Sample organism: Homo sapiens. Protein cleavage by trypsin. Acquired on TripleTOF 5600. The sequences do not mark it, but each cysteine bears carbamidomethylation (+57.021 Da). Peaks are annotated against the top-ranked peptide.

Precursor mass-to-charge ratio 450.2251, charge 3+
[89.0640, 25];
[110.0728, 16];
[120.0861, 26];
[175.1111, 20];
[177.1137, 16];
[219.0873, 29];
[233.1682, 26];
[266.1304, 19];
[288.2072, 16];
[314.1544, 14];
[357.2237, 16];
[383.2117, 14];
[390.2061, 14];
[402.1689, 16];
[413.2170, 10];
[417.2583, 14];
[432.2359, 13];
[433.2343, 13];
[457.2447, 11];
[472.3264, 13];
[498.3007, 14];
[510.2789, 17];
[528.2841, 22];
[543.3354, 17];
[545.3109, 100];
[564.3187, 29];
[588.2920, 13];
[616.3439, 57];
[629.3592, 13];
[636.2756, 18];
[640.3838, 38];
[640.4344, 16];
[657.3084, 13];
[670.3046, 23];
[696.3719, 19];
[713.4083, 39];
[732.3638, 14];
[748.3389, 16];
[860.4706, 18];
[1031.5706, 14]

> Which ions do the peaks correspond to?
288.2072 (y(2)+), 417.2583 (y(3)+), 545.3109 (y(4)+), 616.3439 (y(5)+), 713.4083 (y(6)+), 860.4706 (y(7)+), 636.2756 (b(5)+), 528.2841 (y(4)-NH3+), 696.3719 (y(6)-NH3+), 390.2061 (internal LEF)

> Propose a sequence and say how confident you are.
1. DMLEFPAQELR, probability 0.99

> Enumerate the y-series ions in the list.
y2, y3, y4, y5, y6 and y7.

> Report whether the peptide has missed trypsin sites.
None present.